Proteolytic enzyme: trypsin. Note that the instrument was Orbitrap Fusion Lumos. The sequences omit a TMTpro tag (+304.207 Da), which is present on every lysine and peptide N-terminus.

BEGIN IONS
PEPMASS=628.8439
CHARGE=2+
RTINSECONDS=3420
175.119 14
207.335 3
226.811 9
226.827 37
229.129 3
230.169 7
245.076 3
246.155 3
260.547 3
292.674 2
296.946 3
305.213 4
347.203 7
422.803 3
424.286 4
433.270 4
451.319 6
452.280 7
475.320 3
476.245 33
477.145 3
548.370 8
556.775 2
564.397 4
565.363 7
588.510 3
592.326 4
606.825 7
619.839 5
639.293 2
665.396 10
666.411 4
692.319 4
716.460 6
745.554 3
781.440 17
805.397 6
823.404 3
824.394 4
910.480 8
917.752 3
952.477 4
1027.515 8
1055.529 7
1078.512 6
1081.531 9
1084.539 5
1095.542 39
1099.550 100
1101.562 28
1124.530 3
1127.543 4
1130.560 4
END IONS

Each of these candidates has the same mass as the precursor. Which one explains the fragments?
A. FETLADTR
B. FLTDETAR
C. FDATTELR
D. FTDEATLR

(B)

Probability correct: 0.99
What each peak is: 175.119 y1; 229.129 y2-NH3; 246.155 y2; 305.213 tag ion; 347.203 y3; 424.286 a1; 452.280 b1; 476.245 y4; 565.363 b2; 619.839 p-H2O²⁺; 666.411 b3; 692.319 y6; 781.440 b4; 805.397 y7; 910.480 b5